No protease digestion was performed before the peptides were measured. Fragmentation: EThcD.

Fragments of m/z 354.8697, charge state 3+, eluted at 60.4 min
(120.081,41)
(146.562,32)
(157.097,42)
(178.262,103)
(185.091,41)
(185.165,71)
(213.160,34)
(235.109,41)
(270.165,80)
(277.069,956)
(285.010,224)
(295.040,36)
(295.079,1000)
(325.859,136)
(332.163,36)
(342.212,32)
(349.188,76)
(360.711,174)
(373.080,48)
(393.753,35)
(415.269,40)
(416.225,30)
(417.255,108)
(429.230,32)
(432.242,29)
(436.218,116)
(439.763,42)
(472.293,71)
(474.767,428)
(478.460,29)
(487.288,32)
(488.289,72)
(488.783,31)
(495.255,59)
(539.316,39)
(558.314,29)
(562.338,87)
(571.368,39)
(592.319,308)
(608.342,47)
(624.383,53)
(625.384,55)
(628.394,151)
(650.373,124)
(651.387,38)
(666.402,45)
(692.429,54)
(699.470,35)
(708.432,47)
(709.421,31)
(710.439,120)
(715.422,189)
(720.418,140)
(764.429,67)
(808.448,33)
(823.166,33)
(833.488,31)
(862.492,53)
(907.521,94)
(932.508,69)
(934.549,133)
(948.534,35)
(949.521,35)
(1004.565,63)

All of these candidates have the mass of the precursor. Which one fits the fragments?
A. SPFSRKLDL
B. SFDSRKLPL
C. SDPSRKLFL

Final answer: A, SPFSRKLDL. Series b, y, c and z, matched ions: 17 for A, 4 for B and 3 for C.

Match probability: 0.99
Annotation: 474.77 c(8)++, 592.32 c(5), 715.42 z(6), 360.71 c(6)++, 628.39 z(5), 720.42 c(6), 325.86 y(8)+++, 436.22 c(4), 417.26 c(7)++, 349.19 c(3), 488.29 y(8)++, 472.29 z(4), 862.49 z(7), 439.76 y(7)++, 157.10 a(2), 185.09 b(2), 120.08 immonium F, 332.16 b(3), 948.53 c(8), 833.49 c(7)